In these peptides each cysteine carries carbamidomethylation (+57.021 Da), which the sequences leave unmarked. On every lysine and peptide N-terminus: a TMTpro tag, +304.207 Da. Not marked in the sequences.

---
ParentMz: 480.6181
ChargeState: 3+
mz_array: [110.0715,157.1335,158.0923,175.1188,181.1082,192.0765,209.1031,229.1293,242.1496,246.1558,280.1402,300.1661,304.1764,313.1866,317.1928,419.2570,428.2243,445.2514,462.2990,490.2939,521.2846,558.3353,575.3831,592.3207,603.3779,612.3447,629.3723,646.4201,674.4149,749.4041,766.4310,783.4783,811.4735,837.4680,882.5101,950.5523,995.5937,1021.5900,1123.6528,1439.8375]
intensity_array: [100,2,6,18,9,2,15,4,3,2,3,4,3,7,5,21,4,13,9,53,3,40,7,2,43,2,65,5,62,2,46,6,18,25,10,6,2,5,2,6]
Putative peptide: NALAHALQAAR (prob. 99%)
PTMs: only the fixed ones | Monoisotopic mass: 1438.8329 Da | Precursor error: -0.3 ppm | Intensity explained: 98% | Backbone bonds with an ion: 10 of 10 | Source protein: Myosin heavy chain, cardiac muscle isoform isoform X3 (LOC103050634, A0A9F2QWV4) | Protein positions: 1417-1427 | Residues whose order the peaks leave open: none
Peak annotations: Imm-H at 110.0715, y1-NH3 at 158.0923, y1 at 175.1188, int AH-CO at 181.1082, int AH at 209.1031, y2-NH3 at 229.1293, int LQ at 242.1496, y2 at 246.1558, int AHA at 280.1402, y3-NH3 at 300.1661, int ALQ at 313.1866, y3 at 317.1928, b1 at 419.2570, y4-NH3 at 428.2243, y4 at 445.2514, a2 at 462.2990, b2 at 490.2939, y5 at 558.3353, a3 at 575.3831, b3 at 603.3779, y6-NH3 at 612.3447, y6 at 629.3723, a4 at 646.4201, b4 at 674.4149, y7-NH3 at 749.4041, y7 at 766.4310, a5 at 783.4783, b5 at 811.4735, y8 at 837.4680, b6 at 882.5101, y9 at 950.5523, b7 at 995.5937, y10 at 1021.5900, b8 at 1123.6528, precursor at 1439.8375

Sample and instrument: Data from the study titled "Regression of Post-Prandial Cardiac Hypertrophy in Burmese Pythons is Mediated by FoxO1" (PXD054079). Source species: Python bivittatus. Conditions of this sample: material: heart ventricle tissue; mixed: pooled feeding timepoints (TMT multiplex). Proteins were cut into peptides with trypsin. Measured on Q Exactive HF-X. Fragments with a clear isotope pattern were recalculated as singly charged ions.